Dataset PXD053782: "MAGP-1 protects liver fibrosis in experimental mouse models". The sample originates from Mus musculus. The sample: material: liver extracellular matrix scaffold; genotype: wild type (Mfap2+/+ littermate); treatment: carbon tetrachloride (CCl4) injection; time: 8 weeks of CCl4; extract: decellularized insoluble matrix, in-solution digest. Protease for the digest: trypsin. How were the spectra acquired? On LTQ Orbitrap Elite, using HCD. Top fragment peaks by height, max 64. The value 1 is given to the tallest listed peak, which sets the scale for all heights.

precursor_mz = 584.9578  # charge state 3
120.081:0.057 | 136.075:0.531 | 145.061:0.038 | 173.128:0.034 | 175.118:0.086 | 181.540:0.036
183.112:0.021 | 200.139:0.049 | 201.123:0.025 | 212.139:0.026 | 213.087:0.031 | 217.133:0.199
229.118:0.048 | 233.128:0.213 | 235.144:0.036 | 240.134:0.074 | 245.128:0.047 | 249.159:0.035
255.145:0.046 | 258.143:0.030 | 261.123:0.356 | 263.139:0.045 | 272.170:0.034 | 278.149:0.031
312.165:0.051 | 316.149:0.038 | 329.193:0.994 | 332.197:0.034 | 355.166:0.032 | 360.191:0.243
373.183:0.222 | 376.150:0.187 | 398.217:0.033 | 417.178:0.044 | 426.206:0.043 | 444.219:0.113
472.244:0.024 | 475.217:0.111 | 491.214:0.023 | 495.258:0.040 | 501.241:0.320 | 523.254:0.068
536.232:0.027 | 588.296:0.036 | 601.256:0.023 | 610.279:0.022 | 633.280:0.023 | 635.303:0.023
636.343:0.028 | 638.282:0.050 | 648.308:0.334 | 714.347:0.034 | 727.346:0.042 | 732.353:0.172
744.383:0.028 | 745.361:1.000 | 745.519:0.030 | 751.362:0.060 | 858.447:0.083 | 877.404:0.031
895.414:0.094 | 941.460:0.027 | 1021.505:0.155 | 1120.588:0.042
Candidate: GSIDPYVYLPFGN(+0.98)GPR
Match probability: 0.99
Runners-up: none close
Modifications: deamidation on N13
Formula: C82H117N19O24
Calculated monoisotopic mass: 1751.8519 Da
Precursor mass error: -0.2 ppm
Backbone bonds with an ion: 12 of 15
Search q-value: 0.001
Measured neutral mass: 1751.852 Da
Order not fixed by the main ion series: G1-S2, D4-Y6
Explained peaks:
| m/z | ion |
|---|---|
| 175.118 | y1 +R |
| 272.170 | y2 +P |
| 329.193 | y3 +G |
| 444.219 | y4 +N(+0.98) |
| 501.241 | y5 +G |
| 648.308 | y6 +F |
| 745.361 | y7 +P |
| 373.183 | y7++ |
| 858.447 | y8 +L |
| 1021.505 | y9 +Y |
| 1120.588 | y10 +V |
| 145.061 | b2 +GS |
| 258.143 | b3 +I |
| 633.280 | b6 +DPY |
| 732.353 | b7 +V |
| 895.414 | b8 +Y |
| 255.145 | y2-NH3 |
| 312.165 | y3-NH3 |
| 426.206 | y4-H2O |
| 316.149 | y6-NH3++ |
| 240.134 | b3-H2O |
| 355.166 | b4-H2O |
| 714.347 | b7-H2O |
| 877.404 | b8-H2O |
| 173.128 | int. SI-CO |
| 183.112 | int. SI-H2O |
| 201.123 | int. SI |
| 213.087 | int. DP |
| 217.133 | int. PF-CO |
| 229.118 | int. ID |
| 233.128 | int. PY-CO |
| 235.144 | int. YV-CO |
| 245.128 | int. PF |
| 261.123 | int. PY |
| 263.139 | int. YV |
| 360.191 | int. PYV |
| 376.150 | int. DPY |
| 417.178 | int. PFGN(+0.98) |
| 475.217 | int. DPYV |
| 523.254 | int. PYVY |
| 120.081 | imm(F) |
| 136.075 | imm(Y) |